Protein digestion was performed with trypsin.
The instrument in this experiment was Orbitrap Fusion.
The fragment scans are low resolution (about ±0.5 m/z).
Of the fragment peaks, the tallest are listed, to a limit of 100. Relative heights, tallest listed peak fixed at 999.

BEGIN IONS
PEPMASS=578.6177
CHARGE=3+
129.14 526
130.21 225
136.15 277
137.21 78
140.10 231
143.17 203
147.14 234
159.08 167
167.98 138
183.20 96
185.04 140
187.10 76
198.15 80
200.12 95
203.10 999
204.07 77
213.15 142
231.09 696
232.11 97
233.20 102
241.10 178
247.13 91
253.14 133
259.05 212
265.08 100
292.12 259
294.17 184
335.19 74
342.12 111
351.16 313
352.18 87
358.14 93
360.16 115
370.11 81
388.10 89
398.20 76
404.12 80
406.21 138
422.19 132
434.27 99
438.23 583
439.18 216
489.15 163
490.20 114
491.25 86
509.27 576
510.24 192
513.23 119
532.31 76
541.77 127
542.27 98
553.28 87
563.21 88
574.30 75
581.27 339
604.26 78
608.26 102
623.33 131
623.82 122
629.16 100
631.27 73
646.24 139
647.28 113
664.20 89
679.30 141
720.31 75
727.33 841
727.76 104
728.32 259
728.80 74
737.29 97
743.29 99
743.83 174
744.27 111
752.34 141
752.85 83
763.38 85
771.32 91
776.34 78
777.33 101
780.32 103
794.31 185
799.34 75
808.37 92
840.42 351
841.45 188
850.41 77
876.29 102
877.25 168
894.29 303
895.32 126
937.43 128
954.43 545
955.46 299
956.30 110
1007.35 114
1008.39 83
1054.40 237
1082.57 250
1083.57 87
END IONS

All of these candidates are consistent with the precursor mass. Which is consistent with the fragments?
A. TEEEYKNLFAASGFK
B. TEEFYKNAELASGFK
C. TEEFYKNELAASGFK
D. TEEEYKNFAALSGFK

The answer is A.

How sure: 0.99
Annotated peaks: 147.14 y1, 294.17 y2, 351.16 y3, 438.23 y4, 509.27 y5, 727.33 y7, 840.42 y8, 954.43 y9, 1082.57 y10, 541.77 y10^2, 623.33 y11^2, 752.85 y13^2, 231.09 b2, 360.16 b3, 489.15 b4, 780.32 b6, 894.29 b7, 1007.35 b8, 794.31 b14^2, 129.14 y1-H2O, 563.21 y6-NH3, 342.12 b3-H2O, 876.29 b7-H2O, 604.26 b10-H2O^2, 203.10 a2, 136.15 Imm-Y, 352.18 y3 isotope, 439.18 y4 isotope, 510.24 y5 isotope, 841.45 y8 isotope, 895.32 b7 isotope, 955.46 y9 isotope, 1008.39 b8 isotope, 1083.57 y10 isotope